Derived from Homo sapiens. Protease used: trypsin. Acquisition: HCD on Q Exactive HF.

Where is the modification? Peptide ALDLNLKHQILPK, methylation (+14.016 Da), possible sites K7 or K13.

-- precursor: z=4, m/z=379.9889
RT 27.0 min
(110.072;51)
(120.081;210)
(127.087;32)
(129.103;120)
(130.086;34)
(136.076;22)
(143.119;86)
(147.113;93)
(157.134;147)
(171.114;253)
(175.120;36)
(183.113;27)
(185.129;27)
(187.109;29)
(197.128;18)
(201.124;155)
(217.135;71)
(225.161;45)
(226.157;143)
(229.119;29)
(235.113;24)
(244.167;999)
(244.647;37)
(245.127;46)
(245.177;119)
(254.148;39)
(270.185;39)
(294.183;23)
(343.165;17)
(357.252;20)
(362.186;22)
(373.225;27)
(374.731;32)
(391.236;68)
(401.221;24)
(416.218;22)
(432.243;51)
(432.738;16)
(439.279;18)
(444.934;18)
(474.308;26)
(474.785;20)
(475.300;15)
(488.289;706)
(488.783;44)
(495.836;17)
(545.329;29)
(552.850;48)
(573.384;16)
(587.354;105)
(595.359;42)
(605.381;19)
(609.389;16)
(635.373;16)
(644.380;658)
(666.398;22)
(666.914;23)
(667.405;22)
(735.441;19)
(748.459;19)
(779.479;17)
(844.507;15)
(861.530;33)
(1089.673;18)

The modification is located at K7, i.e. ALDLNLK(+14.02)HQILPK. A fit to y1 at 147.113, y2 at 244.167 and y3 at 357.252 is obtained with K7 and not with K13.

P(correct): 0.85
What each peak is: 244.167 y2; 157.134 a2; 226.157 y2-H2O; 129.103 y1-H2O; 147.113 y1; 110.072 immonium H; 552.850 y9^2; 130.086 y1-NH3; 185.129 b2; 666.914 y11^2; 357.252 y3; 735.441 y6; 444.934 y11^3; 439.279 y7^2; 495.836 y8^2; 343.165 internal-DLN; 609.389 y10^2